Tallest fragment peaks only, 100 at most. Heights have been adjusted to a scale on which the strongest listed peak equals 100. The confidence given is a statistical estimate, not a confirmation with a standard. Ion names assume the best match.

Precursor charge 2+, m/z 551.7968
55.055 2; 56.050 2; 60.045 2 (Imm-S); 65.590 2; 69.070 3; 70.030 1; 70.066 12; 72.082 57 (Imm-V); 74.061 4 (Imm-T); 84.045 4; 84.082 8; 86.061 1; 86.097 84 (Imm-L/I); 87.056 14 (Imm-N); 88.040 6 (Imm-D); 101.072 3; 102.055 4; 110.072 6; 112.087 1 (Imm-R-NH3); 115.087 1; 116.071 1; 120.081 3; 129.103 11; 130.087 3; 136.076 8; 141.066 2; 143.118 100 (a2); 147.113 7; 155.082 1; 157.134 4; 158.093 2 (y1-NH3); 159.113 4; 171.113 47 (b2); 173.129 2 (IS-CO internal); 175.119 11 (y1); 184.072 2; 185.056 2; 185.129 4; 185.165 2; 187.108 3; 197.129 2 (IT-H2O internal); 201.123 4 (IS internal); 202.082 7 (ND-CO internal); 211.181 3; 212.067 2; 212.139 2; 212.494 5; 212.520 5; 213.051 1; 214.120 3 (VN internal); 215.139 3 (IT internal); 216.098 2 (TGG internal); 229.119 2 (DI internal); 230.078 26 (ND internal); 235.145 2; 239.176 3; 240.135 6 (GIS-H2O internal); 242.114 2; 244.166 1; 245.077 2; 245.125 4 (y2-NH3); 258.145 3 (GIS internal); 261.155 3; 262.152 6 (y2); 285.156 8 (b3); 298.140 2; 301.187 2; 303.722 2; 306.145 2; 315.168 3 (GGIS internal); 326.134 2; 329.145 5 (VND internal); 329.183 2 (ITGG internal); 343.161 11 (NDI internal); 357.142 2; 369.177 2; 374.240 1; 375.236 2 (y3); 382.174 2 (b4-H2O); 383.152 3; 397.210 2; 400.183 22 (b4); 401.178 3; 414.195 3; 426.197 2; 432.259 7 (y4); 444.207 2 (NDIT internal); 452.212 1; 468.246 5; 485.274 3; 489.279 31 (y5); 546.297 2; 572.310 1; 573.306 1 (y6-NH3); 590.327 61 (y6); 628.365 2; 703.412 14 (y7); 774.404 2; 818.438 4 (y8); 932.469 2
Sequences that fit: {"AVNDITGGISR": "99%"}
Monoisotopic mass: 1101.5778 Da | Intensity explained: 76% | Organism: Fructobacillus tropaeoli | Order taken from the database: A1-V2

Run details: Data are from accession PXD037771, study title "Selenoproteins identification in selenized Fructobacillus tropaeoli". This one is from Fructobacillus tropaeoli. The sample: strain: CRL 2034; material: cell-free extract; medium: MRSf; time: 24 h growth; extract: size-exclusion chromatography selenium peak fraction, trypsin digest. The proteins were cleaved with trypsin. Spectra were acquired by HCD fragmentation; the instrument was Q Exactive HF.